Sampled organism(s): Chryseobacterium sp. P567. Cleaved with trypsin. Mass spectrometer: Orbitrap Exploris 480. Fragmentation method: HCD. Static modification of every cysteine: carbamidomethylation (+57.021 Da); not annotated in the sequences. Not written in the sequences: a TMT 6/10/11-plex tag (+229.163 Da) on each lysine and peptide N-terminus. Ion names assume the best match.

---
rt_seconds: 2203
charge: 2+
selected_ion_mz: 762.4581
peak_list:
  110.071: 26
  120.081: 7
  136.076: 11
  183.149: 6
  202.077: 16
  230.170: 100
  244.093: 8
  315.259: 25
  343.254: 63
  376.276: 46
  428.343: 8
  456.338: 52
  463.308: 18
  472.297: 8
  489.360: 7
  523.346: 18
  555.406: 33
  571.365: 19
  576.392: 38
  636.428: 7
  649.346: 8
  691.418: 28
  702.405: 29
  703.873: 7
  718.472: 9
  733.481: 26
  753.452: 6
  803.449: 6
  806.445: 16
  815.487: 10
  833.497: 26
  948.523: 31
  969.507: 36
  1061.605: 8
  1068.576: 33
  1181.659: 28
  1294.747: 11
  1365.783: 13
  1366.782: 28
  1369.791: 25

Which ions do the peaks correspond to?
376.276: y1; 463.308: y2; 576.392: y3; 691.418: y4; 806.445: y5; 969.507: y6; 1068.576: y7; 1181.659: y8; 343.254: b1; 456.338: b2; 555.406: b3; 718.472: b4; 833.497: b5; 948.523: b6; 1061.605: b7; 815.487: b5-18; 315.259: a1; 428.343: a2; 753.452: prec-18^2+; 136.076: Y immonium; 230.170: cleaved tag

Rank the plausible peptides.
LIVYDDLSK (firm, 99%)

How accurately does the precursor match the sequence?
Theoretical m/z 762.4579; mass error +0.3 ppm.